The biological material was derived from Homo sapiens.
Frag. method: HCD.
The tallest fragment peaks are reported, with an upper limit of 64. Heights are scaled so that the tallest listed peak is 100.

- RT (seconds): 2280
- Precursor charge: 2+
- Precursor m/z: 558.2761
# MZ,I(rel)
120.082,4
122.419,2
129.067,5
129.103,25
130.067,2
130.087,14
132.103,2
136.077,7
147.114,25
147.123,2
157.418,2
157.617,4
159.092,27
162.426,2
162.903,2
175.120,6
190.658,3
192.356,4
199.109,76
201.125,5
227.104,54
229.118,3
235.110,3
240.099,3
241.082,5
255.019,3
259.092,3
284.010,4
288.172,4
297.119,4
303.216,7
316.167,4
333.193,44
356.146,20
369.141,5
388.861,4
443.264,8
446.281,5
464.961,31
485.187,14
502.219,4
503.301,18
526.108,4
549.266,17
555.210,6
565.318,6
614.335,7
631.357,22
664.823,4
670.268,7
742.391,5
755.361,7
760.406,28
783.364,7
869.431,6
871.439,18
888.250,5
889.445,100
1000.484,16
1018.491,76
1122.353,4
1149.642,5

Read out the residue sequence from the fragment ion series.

A precursor at m/z 558.2761 with charge 2+ means a neutral mass of 1114.538 Da.

Beginning at water plus a proton (19.018), read the y ions from the C-terminus:
y1 147.114: +128.096 = K
y2 333.193: +186.079 = W
y3 446.281: +113.088 = L/I
y4 503.301: +57.020 = G
y5 631.357: +128.056 = Q
y6 760.406: +129.049 = E
y7 889.445: +129.039 = E
y8 1018.491: +129.046 = E
From the last y ion to the whole peptide (MH+): 97.05 = P

Start at 1.007 (a proton) and follow the b series from the N-terminus:
b2 227.104: +226.097 = a gap (could be E + P, in either order)
b3 356.146: +129.042 = E
b4 485.187: +129.041 = E
b6 670.268: +185.081 = a gap (could be A + N, or G + Q, in either order)
b7 783.364: +113.096 = L/I
From the final b ion to the full peptide (MH+, water subtracted): 314.17 = a gap (could be K + W, in either order)

Answer: the peptide is PEEEQGLWK, with calculated mass 1114.529 Da. The steps do not tell L from I, so the letters chosen there are not shown by the ladders.

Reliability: high
Interpreted peaks: y1 = 147.114, y2 = 333.193, y3 = 446.281, y4 = 503.301, y5 = 631.357, y6 = 760.406, y7 = 889.445, y8 = 1018.491, b2 = 227.104, b3 = 356.146, b4 = 485.187, b6 = 670.268, b7 = 783.364, y1-18 = 129.103, y1-17 = 130.087, y2-17 = 316.167, y5-17 = 614.335, y6-18 = 742.391, y7-18 = 871.439, y8-18 = 1000.484, a2 = 199.109, a7 = 755.361, p-18^2 = 549.266, int(EE-18) = 241.082, int(EE) = 259.092, Imm-W = 159.092